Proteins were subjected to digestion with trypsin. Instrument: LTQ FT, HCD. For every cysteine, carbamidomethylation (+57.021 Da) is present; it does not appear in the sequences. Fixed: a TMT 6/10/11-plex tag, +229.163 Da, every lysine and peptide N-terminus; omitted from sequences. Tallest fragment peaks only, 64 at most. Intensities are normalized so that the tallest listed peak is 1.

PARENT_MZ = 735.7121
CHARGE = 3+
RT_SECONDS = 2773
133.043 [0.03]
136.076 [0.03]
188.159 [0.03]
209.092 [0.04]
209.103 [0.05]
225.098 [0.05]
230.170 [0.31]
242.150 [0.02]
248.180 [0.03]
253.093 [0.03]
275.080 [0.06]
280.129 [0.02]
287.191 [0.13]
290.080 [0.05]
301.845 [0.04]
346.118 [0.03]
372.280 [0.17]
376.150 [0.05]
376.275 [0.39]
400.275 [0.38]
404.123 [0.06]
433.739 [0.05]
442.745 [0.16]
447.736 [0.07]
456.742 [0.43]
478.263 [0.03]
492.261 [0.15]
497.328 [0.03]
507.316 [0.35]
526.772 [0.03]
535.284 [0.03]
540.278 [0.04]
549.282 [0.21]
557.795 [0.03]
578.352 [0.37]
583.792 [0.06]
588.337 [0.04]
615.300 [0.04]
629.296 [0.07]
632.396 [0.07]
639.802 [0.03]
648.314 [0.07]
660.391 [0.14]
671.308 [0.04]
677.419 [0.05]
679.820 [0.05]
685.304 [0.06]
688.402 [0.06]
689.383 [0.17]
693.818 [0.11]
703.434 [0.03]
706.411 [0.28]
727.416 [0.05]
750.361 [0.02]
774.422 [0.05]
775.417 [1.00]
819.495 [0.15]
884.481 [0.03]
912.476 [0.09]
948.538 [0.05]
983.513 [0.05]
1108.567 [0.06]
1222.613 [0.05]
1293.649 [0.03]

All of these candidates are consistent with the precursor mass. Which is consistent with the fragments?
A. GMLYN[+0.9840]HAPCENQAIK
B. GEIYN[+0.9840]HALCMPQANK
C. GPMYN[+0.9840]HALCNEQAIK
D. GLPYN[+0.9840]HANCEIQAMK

D fits best.

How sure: 99%
What each peak is: {"376.275": "y1", "507.316": "y2", "578.352": "y3", "706.411": "y4", "819.495": "y5", "948.538": "y6", "1108.567": "y7", "1222.613": "y8", "1293.649": "y9", "287.191": "b1", "400.275": "b2", "497.328": "b3", "660.391": "b4", "775.417": "b5", "912.476": "b6", "456.742": "b6^2", "983.513": "b7", "492.261": "b7^2", "549.282": "b8^2", "629.296": "b9^2", "693.818": "b10^2", "750.361": "b11^2", "688.402": "y4-H2O", "689.383": "y4-NH3", "447.736": "b6-H2O^2", "540.278": "b8-H2O^2", "685.304": "b10-NH3^2", "372.280": "a2", "632.396": "a4", "884.481": "a6", "209.103": "int HA", "225.098": "int N[+0.9840]H-CO", "242.150": "int IQ", "253.093": "int N[+0.9840]H", "275.080": "int NC", "290.080": "int CE", "346.118": "int ANC", "376.150": "int PYN[+0.9840]", "404.123": "int NCE", "133.043": "imm C(cam)", "136.076": "imm Y", "230.170": "cleaved tag"}